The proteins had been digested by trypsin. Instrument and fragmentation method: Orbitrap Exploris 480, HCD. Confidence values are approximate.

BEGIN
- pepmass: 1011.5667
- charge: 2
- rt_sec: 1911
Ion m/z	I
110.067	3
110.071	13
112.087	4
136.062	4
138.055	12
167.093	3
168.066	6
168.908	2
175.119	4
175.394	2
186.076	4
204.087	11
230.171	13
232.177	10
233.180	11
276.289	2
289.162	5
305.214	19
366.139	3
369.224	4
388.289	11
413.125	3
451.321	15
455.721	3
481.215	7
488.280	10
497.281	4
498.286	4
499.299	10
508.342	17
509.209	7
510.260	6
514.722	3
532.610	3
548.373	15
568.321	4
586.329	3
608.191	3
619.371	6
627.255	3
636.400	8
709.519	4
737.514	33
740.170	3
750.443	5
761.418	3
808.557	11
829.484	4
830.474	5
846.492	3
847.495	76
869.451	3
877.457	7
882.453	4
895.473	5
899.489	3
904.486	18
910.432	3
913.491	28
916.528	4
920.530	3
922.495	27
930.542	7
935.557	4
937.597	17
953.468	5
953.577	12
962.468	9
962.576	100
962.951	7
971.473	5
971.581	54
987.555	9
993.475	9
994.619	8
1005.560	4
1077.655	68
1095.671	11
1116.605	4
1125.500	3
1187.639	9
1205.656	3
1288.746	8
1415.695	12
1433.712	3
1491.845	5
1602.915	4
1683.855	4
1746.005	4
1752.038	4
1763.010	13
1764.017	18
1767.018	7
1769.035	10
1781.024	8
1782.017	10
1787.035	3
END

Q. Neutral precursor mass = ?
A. 2021.119 Da, calculated as (m/z − 1.00728) × 2.

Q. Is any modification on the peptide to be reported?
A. Reportable modification: yes; a TMTpro tag on the N-terminus, a TMTpro tag on K1, phosphorylation on T5 and a TMTpro tag on K10.

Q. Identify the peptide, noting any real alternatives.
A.
1) [TMTpro]-K[TMTpro]AEGT[Phospho]PNQGK[TMTpro] (prob. 0.99)

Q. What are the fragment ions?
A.
ion	m/z
cleaved tag	305.214
y(1)	451.321
y(2)	508.342
y(3)-NH3	619.371
y(3)	636.400
a(1)	709.519
b(1)	737.514
y(4)	750.443
b(2)	808.557
y(5)-NH3	830.474
y(5)	847.495
b(3)	937.597
p-H3PO4++	962.576
y(7)-H3PO4	987.555
b(4)	994.619
b(5)-H3PO4	1077.655
y(8)-H3PO4	1116.605
y(9)-H3PO4	1187.639
b(7)-H3PO4	1288.746

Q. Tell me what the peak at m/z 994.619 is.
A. Peak m/z 994.619 -> b(4): the first 4 residues (KAEG), charge 1+.